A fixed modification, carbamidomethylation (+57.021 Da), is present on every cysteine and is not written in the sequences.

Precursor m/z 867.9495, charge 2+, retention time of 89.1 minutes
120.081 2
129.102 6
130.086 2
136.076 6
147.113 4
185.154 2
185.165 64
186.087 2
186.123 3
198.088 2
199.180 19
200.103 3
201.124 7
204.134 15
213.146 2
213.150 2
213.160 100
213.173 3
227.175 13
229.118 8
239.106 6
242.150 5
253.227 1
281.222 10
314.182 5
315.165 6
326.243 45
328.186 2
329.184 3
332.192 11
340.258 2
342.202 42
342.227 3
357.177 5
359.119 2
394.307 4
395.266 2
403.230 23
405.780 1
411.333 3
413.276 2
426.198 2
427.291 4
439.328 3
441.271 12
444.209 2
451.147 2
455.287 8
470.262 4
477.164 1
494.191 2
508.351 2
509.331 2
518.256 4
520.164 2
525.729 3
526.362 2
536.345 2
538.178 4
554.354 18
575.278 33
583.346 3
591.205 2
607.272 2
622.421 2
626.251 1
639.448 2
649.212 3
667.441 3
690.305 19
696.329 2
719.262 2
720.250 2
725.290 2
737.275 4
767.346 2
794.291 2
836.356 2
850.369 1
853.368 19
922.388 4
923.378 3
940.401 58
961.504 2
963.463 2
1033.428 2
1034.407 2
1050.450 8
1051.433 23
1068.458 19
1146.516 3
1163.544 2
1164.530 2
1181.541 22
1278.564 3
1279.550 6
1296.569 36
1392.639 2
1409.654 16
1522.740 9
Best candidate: LVLLDLQSYDGDAQGK
Confidence: near certain, 99%
PTMs: none | Formula: C76H123N19O27 | Monoisotopic mass: 1733.8836 Da | Mass error: +0.5 ppm | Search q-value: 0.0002 | From protein: Spermine synthase (SMS, P52788) | Species: Homo sapiens | Precursor neutral mass: 1733.884 Da | Termini: one end was not made by the enzyme | Residues the ladder does not order: L1-V2
Fragment matches:
m/z 129.102: y1-H2O
m/z 130.086: y1-NH3
m/z 136.076: Y immonium
m/z 147.113: y1
m/z 185.165: a2
m/z 186.087: int QG
m/z 186.123: y2-H2O
m/z 199.180: int LL-CO
m/z 200.103: int AQ
m/z 201.124: int LD-CO
m/z 204.134: y2
m/z 213.160: b2
m/z 227.175: int LL
m/z 229.118: int LD
m/z 242.150: int LQ
m/z 314.182: y3-H2O
m/z 315.165: y3-NH3
m/z 326.243: b3
m/z 329.184: int LQS
m/z 332.192: y3
m/z 342.202: int LLD
m/z 357.177: int DLQ
m/z 359.119: int DGDA
m/z 403.230: y4
m/z 411.333: a4
m/z 439.328: b4
m/z 441.271: int VLLD
m/z 444.209: int DLQS
m/z 451.147: int YDGD
m/z 455.287: int LLDL
m/z 470.262: int LDLQ
m/z 494.191: int QSYD
m/z 518.256: y5
m/z 525.729: y10-H2O²⁺
m/z 526.362: a5
m/z 536.345: b5-H2O
m/z 554.354: b5
m/z 575.278: y6
m/z 667.441: b6
m/z 690.305: y7
m/z 696.329: y13-H2O²⁺
m/z 853.368: y8
m/z 922.388: y9-H2O
m/z 923.378: y9-NH3
m/z 940.401: y9
m/z 1050.450: y10-H2O
m/z 1051.433: y10-NH3
m/z 1068.458: y10
m/z 1181.541: y11
m/z 1278.564: y12-H2O
m/z 1279.550: y12-NH3
m/z 1296.569: y12
m/z 1392.639: y13-NH3
m/z 1409.654: y13
m/z 1522.740: y14

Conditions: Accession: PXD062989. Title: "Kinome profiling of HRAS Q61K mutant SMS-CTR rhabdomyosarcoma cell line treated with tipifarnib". Sample organism: Homo sapiens. Recorded for this sample: strain: SMS-CTR; material: rhabdomyosarcoma cell line; genotype: HRAS Q61K mutant; extract: multiplexed kinase inhibitor bead enrichment. enzyme=trypsin. Acquired on Q Exactive HF with HCD.